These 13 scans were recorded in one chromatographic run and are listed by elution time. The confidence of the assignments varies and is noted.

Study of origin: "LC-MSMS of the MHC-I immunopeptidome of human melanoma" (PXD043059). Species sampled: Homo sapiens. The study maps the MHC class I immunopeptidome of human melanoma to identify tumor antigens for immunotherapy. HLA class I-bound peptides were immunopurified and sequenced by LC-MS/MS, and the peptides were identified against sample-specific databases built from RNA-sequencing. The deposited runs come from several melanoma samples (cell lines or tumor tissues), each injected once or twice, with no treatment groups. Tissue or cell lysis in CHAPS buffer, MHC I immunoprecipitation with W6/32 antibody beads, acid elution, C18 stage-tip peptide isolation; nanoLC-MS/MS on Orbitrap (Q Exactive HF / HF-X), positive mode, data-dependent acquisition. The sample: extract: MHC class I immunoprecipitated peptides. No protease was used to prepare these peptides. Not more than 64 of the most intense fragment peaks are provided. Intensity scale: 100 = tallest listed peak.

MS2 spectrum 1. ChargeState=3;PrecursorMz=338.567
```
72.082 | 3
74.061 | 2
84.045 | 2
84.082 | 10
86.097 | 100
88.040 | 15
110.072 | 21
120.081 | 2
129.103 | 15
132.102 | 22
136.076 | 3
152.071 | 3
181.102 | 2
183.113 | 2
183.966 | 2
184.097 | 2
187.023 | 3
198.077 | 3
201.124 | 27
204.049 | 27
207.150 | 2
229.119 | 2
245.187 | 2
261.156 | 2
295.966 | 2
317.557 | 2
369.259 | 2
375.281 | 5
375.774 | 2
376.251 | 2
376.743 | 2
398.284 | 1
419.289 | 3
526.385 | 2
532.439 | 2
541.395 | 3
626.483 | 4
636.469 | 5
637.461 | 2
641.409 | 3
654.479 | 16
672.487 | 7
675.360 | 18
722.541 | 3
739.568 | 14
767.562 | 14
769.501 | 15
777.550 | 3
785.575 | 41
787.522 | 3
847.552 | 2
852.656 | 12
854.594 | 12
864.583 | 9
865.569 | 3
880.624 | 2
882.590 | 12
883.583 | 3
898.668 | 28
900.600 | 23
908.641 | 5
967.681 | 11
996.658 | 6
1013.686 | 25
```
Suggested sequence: KKRLDKLL, probability 0.80; else KKKREVIL, probability 0.10; else KKQKQKLL, probability 0.05
The evidence is split between these peptides.
Ion assignments, taking the likeliest candidate: y1 (132.102); y2 (245.187); b2++ (129.103); b3++ (207.150); b4 (526.385); b5 (641.409); b6 (769.501); b7 (882.590); b6-H2O++ (376.251); b6-NH3++ (376.743); b7-H2O (864.583); b7-NH3 (865.569); a7 (854.594); precursor (1013.686); Imm-K-NH3 (84.082); Imm-L/I (86.097); Imm-D (88.040)

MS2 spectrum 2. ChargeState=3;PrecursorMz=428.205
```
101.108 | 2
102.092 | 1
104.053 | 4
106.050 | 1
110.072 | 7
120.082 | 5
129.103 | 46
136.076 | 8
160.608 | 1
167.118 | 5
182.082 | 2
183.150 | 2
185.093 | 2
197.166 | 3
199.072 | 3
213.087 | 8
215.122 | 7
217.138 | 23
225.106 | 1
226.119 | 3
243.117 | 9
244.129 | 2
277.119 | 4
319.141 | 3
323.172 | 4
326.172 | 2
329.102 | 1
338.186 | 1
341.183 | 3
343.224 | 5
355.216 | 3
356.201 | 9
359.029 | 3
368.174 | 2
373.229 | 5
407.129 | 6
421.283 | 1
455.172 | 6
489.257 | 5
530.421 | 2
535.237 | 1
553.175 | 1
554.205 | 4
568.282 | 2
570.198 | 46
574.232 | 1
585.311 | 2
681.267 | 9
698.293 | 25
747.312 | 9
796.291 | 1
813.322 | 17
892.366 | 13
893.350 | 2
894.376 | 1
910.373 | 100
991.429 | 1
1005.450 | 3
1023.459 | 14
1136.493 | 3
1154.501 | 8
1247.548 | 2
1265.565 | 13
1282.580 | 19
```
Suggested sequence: no peptide assigned

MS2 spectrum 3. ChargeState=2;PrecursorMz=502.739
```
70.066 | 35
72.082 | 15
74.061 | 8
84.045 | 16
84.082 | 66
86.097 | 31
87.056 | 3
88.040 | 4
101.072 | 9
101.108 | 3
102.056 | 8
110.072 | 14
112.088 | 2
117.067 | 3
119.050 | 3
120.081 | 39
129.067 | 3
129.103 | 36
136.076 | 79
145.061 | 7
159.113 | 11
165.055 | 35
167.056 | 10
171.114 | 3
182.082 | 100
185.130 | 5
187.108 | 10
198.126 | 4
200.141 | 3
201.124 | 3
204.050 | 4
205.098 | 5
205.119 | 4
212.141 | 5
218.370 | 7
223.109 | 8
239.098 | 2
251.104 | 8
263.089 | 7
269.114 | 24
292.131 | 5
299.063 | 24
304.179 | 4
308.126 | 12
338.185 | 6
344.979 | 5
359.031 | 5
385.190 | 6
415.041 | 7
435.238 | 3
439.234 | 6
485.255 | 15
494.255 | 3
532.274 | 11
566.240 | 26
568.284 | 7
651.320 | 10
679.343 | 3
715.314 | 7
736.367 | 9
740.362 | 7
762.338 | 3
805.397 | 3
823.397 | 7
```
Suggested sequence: KSSTQFGSY, probability 0.85; else another sequence or form, probability 0.15
Chemical formula: C44H65N11O16
Intensity explained: 48%
From protein: Guanine nucleotide exchange factor subunit RIC1 (RIC1, Q4ADV7)
Location: 61-69
Protein's organism: Homo sapiens
Ion assignments: y1 (182.082); y2 (269.114); b5 (532.274); b6 (679.343); b7 (736.367); b8 (823.397); y2-H2O (251.104); y3-H2O (308.126); b2-H2O (198.126); a1 (101.108); int(FGS) (292.131); Imm-T (74.061); Imm-Q-NH3 (84.045); Imm-K-NH3 (84.082); Imm-Q (101.072); Imm-F (120.081); Imm-Y (136.076)

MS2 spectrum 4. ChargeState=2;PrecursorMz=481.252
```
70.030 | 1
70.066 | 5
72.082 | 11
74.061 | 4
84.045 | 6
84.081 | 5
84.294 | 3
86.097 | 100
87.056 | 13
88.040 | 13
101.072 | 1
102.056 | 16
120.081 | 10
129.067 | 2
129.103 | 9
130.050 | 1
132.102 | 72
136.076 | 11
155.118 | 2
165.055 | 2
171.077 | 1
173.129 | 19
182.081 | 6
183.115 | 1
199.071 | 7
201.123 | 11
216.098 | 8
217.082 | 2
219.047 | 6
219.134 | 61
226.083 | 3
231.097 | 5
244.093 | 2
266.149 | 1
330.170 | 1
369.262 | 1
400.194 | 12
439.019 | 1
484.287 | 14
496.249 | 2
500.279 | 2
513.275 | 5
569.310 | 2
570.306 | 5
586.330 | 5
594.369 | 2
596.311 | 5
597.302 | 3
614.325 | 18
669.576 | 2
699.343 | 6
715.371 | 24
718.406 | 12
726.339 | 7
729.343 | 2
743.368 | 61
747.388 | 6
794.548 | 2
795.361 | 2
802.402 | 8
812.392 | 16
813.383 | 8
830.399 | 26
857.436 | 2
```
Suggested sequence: NERLTESL, probability 0.95
Chemical formula: C39H68N12O16
Intensity explained: 77%
From protein: BET1 homolog (BET1, O15155)
Location: 32-39
Protein's organism: Homo sapiens
Ion assignments: y1 (132.102); y2 (219.134); y6 (718.406); b2 (244.093); b3 (400.194); b4 (513.275); b5 (614.325); b6 (743.368); b7 (830.399); y2-H2O (201.123); y3-H2O (330.170); b2-H2O (226.083); b4-NH3 (496.249); b5-H2O (596.311); b5-NH3 (597.302); b6-NH3 (726.339); b7-H2O (812.392); b7-NH3 (813.383); a1 (87.056); a2 (216.098); a5 (586.330); a6 (715.371); a7 (802.402); int(ES-H2O) (199.071); int(ES) (217.082); int(TE) (231.097); int(ERLT) (500.279); Imm-T (74.061); Imm-E-H2O (84.045); Imm-L/I (86.097); Imm-E (102.056)

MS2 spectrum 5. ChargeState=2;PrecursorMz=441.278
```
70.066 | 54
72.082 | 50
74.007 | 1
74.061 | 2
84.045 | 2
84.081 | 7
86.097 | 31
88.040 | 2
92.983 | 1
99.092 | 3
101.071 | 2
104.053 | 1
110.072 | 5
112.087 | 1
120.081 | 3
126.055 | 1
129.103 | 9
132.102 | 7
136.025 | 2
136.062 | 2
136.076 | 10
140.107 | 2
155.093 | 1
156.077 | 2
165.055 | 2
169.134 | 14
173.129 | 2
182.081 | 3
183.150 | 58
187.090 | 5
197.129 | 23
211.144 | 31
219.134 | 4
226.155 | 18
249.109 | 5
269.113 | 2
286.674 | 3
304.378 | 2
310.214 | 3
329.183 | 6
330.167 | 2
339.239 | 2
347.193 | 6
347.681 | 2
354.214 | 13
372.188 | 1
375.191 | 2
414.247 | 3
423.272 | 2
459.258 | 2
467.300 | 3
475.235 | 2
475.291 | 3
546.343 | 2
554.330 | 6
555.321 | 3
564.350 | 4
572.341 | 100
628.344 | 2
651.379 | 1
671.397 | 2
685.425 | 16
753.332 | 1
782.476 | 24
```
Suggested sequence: VPLPKQSL, probability 0.99
Chemical formula: C41H72N10O11
Intensity explained: 85%
From protein: RAD52 motif-containing protein 1 (RDM1, Q8NG50)
Location: 150-157
Protein's organism: Homo sapiens
Ion assignments: y1 (132.102); y2 (219.134); y3 (347.193); y4 (475.291); y5 (572.341); y5++ (286.674); y6 (685.425); y7 (782.476); b2 (197.129); b3 (310.214); y3-H2O (329.183); y3-NH3 (330.167); y5-H2O (554.330); y5-NH3 (555.321); a2 (169.134); int(PL-CO) (183.150); int(PL) (211.144); int(PK) (226.155); int(LPK) (339.239); int(PKQ) (354.214); int(LPKQ) (467.300); int(PLPKQ) (564.350); int(PLPKQS) (651.379); Imm-P (70.066); Imm-V (72.082); Imm-Q-NH3 (84.045); Imm-K-NH3 (84.081); Imm-L/I (86.097); Imm-Q (101.071)

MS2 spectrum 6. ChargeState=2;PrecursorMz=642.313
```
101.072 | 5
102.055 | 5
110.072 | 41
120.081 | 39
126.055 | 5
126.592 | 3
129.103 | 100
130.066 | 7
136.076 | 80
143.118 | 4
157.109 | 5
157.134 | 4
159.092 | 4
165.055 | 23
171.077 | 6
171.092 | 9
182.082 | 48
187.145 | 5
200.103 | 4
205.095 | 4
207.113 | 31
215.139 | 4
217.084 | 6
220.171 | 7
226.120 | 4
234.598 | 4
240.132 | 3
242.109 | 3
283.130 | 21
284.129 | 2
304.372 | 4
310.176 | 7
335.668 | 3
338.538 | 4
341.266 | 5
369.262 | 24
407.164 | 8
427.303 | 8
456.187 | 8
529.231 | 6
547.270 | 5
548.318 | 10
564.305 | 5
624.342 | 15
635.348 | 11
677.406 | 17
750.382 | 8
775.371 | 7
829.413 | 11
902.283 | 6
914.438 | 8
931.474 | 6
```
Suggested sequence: not identified

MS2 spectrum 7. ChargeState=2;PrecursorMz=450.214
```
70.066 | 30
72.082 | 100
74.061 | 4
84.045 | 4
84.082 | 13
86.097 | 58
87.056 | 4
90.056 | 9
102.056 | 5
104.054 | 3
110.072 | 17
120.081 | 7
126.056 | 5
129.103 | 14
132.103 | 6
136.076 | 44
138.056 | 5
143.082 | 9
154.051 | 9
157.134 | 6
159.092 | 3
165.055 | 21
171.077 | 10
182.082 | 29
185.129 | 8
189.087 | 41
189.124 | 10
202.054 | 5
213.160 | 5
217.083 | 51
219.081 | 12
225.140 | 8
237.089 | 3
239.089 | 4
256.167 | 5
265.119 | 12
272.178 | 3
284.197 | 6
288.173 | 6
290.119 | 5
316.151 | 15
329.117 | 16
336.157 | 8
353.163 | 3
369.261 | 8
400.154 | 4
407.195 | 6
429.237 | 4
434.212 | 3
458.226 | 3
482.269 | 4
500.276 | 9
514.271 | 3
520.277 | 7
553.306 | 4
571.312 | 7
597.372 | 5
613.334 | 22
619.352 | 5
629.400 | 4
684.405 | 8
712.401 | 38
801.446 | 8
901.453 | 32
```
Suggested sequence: TDIGALM(+15.99)Y, probability 0.75; else another sequence or form, probability 0.25
Ion assignments: y1 (182.082); y2 (329.117); b2 (217.083); b5 (458.226); b6 (571.312); y2-CH4SO (265.119); y6-CH4SO (619.352); b6-H2O (553.306); a1 (74.061); a2 (189.087); Imm-L/I (86.097); Imm-M (104.054); Imm-Y (136.076)

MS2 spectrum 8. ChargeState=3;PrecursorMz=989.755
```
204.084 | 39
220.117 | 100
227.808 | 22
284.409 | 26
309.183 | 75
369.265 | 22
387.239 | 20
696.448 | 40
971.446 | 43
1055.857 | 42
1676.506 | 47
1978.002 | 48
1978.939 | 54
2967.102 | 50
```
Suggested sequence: no peptide assigned

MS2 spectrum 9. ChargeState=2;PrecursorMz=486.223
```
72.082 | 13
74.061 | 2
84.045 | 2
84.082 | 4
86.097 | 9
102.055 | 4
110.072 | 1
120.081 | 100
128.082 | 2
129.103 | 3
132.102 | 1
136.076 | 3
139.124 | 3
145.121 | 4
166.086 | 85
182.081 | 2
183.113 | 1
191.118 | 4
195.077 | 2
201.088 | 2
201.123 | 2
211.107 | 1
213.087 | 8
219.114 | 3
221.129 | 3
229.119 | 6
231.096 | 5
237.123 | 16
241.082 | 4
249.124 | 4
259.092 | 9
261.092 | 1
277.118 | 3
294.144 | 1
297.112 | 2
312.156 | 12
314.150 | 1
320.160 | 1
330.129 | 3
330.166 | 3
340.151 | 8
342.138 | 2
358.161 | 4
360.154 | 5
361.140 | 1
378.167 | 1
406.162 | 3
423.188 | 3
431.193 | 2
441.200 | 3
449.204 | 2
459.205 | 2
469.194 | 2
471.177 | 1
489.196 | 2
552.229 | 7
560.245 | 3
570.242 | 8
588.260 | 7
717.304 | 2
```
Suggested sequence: EEVETFAF, probability 0.85; else another sequence or form, probability 0.15
Chemical formula: C45H62N8O16
Intensity explained: 74%
Ion assignments: y1 (166.086); y2 (237.123); b2 (259.092); b3 (358.161); y2-H2O (219.114); b2-H2O (241.082); b3-H2O (340.151); b4-H2O (469.194); b5-H2O (570.242); b6-H2O (717.304); a1 (102.055); a2 (231.096); a3 (330.166); int(EV-CO) (201.123); int(EV-H2O) (211.107); int(TF-CO) (221.129); int(EV) (229.119); int(TF) (249.124); int(TFA) (320.160); int(ETF-H2O) (360.154); int(ETF) (378.167); int(ETFA) (449.204); int(EVET) (459.205); Imm-V (72.082); Imm-T (74.061); Imm-E-H2O (84.045); Imm-F (120.081)

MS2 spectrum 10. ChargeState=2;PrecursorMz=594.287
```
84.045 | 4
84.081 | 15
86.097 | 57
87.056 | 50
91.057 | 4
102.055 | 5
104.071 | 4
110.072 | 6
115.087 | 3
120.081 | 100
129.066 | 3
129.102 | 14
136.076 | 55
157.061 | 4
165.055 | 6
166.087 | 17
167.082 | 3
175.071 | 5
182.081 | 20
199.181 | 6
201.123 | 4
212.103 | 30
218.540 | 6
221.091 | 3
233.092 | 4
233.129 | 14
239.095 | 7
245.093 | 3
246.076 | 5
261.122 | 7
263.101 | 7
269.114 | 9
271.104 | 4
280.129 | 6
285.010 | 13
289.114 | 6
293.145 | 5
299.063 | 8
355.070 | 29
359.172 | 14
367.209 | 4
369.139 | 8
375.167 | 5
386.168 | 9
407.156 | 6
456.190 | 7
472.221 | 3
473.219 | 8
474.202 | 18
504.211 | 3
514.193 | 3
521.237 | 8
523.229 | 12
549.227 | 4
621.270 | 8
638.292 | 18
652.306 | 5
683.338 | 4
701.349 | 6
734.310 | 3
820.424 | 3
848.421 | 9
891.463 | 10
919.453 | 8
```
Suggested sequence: not identified

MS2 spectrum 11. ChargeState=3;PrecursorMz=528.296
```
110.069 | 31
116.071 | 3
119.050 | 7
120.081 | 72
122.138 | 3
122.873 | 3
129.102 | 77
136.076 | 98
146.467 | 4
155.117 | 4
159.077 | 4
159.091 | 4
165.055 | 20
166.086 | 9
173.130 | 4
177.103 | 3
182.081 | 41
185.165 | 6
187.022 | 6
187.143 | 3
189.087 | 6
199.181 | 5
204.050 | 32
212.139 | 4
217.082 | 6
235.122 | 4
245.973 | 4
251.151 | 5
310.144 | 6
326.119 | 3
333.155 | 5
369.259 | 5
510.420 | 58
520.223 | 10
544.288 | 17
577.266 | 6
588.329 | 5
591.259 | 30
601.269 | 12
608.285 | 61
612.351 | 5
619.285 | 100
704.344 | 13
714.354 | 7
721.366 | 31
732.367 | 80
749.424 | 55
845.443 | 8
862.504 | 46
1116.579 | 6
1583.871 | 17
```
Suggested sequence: no confident match

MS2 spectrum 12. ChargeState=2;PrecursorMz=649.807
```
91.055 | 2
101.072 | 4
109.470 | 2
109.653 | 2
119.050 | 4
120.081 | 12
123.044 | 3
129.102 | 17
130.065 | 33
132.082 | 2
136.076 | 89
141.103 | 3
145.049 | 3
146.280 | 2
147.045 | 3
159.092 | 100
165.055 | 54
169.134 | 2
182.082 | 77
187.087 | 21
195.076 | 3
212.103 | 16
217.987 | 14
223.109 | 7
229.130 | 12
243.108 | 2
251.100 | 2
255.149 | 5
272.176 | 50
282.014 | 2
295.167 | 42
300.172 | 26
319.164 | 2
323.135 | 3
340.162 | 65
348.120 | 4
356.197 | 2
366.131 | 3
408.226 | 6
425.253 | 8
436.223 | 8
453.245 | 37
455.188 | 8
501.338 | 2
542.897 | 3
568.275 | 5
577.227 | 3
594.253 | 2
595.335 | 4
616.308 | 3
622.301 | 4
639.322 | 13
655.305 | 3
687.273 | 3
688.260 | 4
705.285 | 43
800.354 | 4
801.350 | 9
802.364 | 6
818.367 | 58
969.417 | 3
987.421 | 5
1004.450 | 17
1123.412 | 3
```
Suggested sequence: YSDPNQIWIY, probability 0.99
Chemical formula: C62H83N13O18
Intensity explained: 71%
From protein: Polypeptide N-acetylgalactosaminyltransferase 11 (GALNT11, Q8NCW6)
Location: 514-523
Protein's organism: Homo sapiens
Ion assignments: y1 (182.082); y2 (295.167); b2 (251.100); b3 (366.131); b5 (577.227); b6 (705.285); b7 (818.367); b8 (1004.450); b3-H2O (348.120); b6-H2O (687.273); b6-NH3 (688.260); b7-H2O (800.354); b7-NH3 (801.350); b8-NH3 (987.421); a2 (223.109); int(PN) (212.103); int(NQ) (243.108); int(IW-CO) (272.176); int(IW) (300.172); int(PNQ) (340.162); int(PNQI) (453.245); int(DPNQ) (455.188); Imm-Q (101.072); Imm-Y (136.076); Imm-W (159.092)

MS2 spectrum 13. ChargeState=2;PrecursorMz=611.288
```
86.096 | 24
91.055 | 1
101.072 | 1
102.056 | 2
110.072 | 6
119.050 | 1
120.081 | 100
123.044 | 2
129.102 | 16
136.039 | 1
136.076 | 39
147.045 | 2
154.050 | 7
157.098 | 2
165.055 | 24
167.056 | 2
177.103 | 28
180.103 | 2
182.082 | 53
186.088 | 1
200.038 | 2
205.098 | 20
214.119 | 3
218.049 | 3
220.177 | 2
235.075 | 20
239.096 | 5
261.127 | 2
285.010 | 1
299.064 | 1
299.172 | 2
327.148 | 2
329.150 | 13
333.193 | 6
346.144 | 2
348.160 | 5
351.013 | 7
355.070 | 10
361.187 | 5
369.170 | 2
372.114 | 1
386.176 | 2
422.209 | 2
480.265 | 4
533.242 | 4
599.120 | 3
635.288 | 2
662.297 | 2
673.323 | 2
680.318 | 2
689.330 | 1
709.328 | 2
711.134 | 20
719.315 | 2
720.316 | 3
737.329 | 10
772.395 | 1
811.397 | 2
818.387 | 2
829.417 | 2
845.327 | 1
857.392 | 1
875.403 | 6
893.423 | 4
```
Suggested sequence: SM(+15.99)IGQFGVGFY, probability 0.99
Chemical formula: C57H80N12O16S
Intensity explained: 73%
Ion assignments: y1 (182.082); y2 (329.150); y3 (386.176); y6 (689.330); b2 (235.075); b3 (348.160); b5 (533.242); b6 (680.318); b7 (737.329); b9 (893.423); y8-NH3 (857.392); b6-H2O (662.297); b7-H2O (719.315); b7-NH3 (720.316); b8-H2O (818.387); b9-H2O (875.403); int(GV-CO) (129.102); int(GV) (157.098); int(FG-CO) (177.103); int(GQ) (186.088); int(FG) (205.098); int(GVG) (214.119); int(M(+15.99)I) (261.127); int(IGQ) (299.172); int(FGVG) (361.187); Imm-L/I (86.096); Imm-Q (101.072); Imm-F (120.081); Imm-Y (136.076)